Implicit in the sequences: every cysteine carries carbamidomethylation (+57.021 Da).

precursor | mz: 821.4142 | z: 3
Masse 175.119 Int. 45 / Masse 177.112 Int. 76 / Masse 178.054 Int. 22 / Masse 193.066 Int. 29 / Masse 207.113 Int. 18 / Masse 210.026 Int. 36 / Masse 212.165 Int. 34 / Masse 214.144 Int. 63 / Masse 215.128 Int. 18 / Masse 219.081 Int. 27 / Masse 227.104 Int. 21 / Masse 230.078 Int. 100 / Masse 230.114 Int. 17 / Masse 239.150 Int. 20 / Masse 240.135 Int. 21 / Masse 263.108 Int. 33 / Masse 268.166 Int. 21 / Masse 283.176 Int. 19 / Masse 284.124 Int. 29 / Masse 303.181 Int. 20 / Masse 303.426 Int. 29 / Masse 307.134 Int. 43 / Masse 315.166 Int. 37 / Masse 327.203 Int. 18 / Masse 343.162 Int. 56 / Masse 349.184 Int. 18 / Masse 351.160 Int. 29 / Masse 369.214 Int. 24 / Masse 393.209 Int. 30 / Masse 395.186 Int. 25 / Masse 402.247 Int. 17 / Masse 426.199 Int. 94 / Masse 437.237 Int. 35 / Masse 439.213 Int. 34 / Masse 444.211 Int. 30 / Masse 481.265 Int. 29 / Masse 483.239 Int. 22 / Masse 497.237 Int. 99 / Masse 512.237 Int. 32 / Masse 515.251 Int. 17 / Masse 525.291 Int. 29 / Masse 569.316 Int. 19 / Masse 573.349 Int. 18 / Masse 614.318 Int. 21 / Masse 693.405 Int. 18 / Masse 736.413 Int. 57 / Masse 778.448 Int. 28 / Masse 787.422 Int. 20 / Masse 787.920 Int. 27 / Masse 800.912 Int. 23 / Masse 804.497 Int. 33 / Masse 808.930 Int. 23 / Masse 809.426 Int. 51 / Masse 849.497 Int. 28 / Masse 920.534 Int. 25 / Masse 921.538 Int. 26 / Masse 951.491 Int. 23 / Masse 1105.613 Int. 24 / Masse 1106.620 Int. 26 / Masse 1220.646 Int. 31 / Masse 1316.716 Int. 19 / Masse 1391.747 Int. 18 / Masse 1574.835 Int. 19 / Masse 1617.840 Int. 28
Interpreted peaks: y1 +R at 175.119, y3 +NL at 402.247, y5 +YK at 693.405, y14(2+) at 787.422, y14(2+) 13C at 787.920
Best candidate: SDALTAVCAPEGIDGQAIYKNLR (confidence 0.30)

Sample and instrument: Taxonomy: Candidatus Nitrospira inopinata. Digest: trypsin. The instrument in this experiment was Q Exactive HF; ions were fragmented by HCD.